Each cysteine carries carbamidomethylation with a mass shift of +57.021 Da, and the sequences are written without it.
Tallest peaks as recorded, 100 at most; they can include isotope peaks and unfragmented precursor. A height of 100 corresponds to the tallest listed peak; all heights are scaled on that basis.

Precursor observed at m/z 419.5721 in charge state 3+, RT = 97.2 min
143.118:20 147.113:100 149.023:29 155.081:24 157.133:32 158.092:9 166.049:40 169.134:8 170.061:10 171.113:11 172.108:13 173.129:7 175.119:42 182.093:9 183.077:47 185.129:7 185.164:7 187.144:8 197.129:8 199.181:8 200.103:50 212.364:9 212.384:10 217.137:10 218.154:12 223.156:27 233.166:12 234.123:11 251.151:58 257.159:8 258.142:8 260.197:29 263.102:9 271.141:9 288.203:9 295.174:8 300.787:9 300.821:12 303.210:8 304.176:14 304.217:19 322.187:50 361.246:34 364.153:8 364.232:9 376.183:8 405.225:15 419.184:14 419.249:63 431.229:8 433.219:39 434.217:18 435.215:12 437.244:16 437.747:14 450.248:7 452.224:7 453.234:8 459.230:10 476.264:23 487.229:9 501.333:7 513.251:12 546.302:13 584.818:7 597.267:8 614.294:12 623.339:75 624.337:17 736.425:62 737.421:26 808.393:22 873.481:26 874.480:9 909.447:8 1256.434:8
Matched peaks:
y1 +K: 147.113
y2 +L: 260.197
y3 +T: 361.246
y5 +FD: 623.339
y6 +L: 736.425
y7 +H: 873.481
y7^2: 437.244
b2 +AQ: 200.103
b3 +A: 271.141
y10-NH3^2: 584.818
b2-H2O: 182.093
b2-NH3: 183.077
a2: 172.108
int ALH: 322.187
int FDT: 364.153
int LHL: 364.232
int QALH: 450.248
y7^2 M+1: 437.747
y7 M+1: 874.480
Assignment: AQALHLFDTLK
Chance of being right: 99%
Modifications: none
Molecular formula: C58H93N15O16
Calculated mass: 1255.6925 Da
Cleavages seen: 8 of 10
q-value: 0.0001
Residues whose order the peaks leave open: A1-Q2, F7-D8

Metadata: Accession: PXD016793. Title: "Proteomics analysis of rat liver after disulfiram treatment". Material from Rattus norvegicus was analysed. The sample: strain: Sprague-Dawley; material: liver; treatment: disulfiram; dose: 100 mg/kg body weight; medium: standard diet; time: 12 weeks. Digestion of the proteins employed trypsin. Acquisition details: instrument Q Exactive, fragmentation HCD.